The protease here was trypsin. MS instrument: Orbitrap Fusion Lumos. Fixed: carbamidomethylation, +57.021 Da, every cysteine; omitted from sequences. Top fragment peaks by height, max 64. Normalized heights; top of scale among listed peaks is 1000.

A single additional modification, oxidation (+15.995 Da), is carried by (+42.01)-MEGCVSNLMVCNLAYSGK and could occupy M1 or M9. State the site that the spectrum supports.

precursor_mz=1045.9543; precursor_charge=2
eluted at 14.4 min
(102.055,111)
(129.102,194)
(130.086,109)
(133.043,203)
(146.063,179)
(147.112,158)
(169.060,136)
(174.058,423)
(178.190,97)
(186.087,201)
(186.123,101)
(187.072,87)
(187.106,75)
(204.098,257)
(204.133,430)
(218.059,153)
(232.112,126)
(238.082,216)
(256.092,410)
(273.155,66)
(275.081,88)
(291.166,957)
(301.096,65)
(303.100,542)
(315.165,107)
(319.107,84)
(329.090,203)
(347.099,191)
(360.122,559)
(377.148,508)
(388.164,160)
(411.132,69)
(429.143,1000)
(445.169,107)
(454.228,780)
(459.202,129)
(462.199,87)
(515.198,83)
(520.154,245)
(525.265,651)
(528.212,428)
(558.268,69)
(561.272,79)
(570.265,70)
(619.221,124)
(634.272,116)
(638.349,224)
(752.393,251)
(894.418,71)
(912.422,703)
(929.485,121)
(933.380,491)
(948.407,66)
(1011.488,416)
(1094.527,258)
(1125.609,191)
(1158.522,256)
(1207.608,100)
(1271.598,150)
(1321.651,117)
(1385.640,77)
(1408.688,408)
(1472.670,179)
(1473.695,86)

The modification is located at M9, i.e. (+42.01)-MEGCVSNLM(+15.99)VCNLAYSGK. Checked against b_2 at 303.100, b_3 at 360.122 and b_8 at 933.380: M9 fits, no fit for M1.

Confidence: 0.99
Peak assignments: y_3 = 291.166, y_4 = 454.228, y_8 = 912.422, y_5 = 525.265, b_3 = 360.122, b_2 = 303.100, b_8 = 933.380, y_2 = 204.133, b_1 = 174.058, y_9 = 1011.488, y_13-CH4SO = 1408.688, y_10-CH4SO = 1094.527, y_10 = 1158.522, y_7 = 752.393, b_4 = 520.154, y_6 = 638.349, internal-EGC-H2O = 329.090, Imm-C(cam) = 133.043, y_1-H2O = 129.102, internal-EGC = 347.099, y_13 = 1472.670, a_1 = 146.063, internal-CNL = 388.164, y_1 = 147.112, internal-GC = 218.059, y_11 = 1271.598, internal-EG-H2O = 169.060, internal-CNLA = 459.202, b_5 = 619.221, y_12-CH4SO = 1321.651, Imm-E = 102.055, y_1-NH3 = 130.086, internal-SNL = 315.165, y_2-H2O = 186.123, y_11-CH4SO = 1207.608, internal-CN = 275.081, internal-EG = 187.072, internal-SNLM(+15.99) = 462.199, y_12 = 1385.640, y_2-NH3 = 187.106, y_8-H2O = 894.418, y_3-H2O = 273.155